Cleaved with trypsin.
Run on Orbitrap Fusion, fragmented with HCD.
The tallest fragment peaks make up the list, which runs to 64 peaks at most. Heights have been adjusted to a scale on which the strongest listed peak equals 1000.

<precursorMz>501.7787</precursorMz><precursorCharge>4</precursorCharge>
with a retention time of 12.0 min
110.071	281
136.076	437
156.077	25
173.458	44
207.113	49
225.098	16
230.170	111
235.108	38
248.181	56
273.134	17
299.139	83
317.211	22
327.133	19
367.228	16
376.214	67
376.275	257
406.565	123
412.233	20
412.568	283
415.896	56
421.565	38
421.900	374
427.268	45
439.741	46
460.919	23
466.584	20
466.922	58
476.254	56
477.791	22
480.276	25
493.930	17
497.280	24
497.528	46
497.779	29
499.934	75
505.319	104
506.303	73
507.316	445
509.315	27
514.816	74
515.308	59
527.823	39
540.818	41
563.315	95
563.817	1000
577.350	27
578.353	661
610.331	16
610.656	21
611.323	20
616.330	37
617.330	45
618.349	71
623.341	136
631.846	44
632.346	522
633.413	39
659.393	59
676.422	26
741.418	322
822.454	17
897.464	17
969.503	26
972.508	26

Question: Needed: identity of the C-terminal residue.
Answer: K, lysine.

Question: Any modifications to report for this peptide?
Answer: The answer is yes: a TMT 6/10/11-plex tag on the N-terminus, a TMT 6/10/11-plex tag on K2, deamidation on N6 and a TMT 6/10/11-plex tag on K11.

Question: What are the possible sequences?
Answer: (tmt)-HK(tmt)ETGN(deam)HYAMK(tmt)
Assignment confidence: 0.99

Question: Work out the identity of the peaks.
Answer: {"b6(2+)": 563.817, "y3": 578.353, "b7(2+)": 632.346, "y2": 507.316, "Imm-Y": 136.076, "b7(3+)": 421.900, "y4": 741.418, "Imm-H": 110.071, "y1": 376.275, "b7-18(2+)": 623.341, "whole tag": 230.170, "b9(3+)": 499.934, "b5(2+)": 506.303, "b6(3+)": 376.214, "b8(3+)": 476.254, "int(YA-28)": 207.113, "precursor-18(4+) isotope": 497.528, "y5(2+)": 439.741, "b3(2+)": 427.268, "int(YA)": 235.108, "precursor-18(4+) 2nd isotope": 497.779, "precursor-18(4+)": 497.280, "b4(2+)": 477.791, "b1": 367.228}

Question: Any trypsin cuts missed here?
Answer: missed=1; after K2.

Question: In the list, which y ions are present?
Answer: y1, y2, y3, y4 and y5.

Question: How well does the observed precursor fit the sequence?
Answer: Calculated m/z 501.7790 implies an error of -0.5 ppm.

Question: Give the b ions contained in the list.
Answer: b1, b3, b4, b5, b6, b7, b8 and b9.